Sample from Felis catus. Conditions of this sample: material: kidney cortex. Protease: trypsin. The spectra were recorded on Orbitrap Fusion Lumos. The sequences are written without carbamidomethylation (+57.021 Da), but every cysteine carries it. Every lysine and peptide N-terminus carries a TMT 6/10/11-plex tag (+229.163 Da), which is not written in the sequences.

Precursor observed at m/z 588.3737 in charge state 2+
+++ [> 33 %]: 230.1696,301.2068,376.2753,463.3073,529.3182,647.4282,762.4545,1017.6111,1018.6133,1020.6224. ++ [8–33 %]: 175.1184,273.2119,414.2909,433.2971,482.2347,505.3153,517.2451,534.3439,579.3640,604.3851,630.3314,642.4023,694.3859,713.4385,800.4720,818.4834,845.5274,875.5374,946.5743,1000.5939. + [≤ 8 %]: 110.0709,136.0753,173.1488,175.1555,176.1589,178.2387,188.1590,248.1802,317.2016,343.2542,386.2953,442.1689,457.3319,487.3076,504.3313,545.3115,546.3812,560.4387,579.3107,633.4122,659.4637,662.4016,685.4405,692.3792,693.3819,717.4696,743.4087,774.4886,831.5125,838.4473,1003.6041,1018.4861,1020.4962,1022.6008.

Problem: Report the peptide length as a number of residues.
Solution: 7 residues in total.

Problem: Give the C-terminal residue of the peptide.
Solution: K = lysine.

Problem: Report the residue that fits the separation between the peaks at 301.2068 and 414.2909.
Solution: The step is 113.0841; leucine or isoleucine (L/I) has residue mass 113.0841 and matches it.

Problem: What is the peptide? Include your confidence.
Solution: AIDLASK
Probability correct: 99%

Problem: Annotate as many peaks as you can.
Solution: 376.2753 is y1 | 463.3073 is y2 | 534.3439 is y3 | 647.4282 is y4 | 762.4545 is y5 | 875.5374 is y6 | 301.2068 is b1 | 414.2909 is b2 | 529.3182 is b3 | 642.4023 is b4 | 713.4385 is b5 | 800.4720 is b6 | 273.2119 is a1 | 386.2953 is a2 | 685.4405 is a5 | 579.3640 is precursor-H2O²⁺ | 230.1696 is cleaved tag

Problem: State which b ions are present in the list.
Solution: b1, b2, b3, b4, b5 and b6.

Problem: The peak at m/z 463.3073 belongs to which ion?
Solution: The ion y2 accounts for m/z 463.3073: the last 2 residues (SK), charge 1+.

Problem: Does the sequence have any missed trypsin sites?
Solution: Missed cleavages: none.

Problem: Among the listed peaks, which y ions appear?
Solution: y1, y2, y3, y4, y5 and y6.